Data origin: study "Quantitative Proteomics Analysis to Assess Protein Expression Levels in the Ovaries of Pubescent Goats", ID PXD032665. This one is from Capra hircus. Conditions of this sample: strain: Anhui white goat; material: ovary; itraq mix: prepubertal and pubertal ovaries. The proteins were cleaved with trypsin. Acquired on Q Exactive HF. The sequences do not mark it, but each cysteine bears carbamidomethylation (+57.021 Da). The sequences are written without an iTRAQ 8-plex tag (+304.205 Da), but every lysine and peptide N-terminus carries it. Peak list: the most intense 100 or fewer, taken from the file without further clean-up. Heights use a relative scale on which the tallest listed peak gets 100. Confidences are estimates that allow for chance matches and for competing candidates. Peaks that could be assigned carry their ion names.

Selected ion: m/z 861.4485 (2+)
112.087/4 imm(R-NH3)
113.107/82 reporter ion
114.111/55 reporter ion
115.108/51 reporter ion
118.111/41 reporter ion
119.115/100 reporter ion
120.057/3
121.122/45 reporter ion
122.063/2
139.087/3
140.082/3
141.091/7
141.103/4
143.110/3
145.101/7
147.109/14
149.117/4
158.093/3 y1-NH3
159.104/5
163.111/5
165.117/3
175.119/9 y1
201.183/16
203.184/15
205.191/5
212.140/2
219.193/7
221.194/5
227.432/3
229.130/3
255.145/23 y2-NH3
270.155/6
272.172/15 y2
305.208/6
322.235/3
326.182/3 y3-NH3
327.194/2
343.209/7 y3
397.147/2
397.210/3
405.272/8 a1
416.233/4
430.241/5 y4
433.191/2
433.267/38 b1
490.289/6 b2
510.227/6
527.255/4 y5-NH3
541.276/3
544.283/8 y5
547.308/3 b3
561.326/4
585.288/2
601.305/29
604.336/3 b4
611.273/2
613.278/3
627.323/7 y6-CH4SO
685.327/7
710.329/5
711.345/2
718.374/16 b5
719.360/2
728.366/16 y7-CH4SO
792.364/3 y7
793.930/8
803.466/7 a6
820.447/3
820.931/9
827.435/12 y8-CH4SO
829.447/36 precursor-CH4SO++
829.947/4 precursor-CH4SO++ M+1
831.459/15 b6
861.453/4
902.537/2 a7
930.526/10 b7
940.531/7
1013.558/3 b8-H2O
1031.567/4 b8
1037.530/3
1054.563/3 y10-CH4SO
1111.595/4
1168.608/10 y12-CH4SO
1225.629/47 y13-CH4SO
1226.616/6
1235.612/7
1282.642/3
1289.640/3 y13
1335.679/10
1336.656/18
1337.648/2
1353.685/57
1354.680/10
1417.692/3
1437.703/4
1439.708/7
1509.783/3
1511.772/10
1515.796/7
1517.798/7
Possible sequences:
- QGGGNLVTM(ox)NSAPR (high)
Modifications: oxidation on M9; Theoretical neutral mass: 1720.8833 Da; Share of listed intensity explained: 64%; Bond coverage: 13 of 13; Measured neutral mass: 1720.882 Da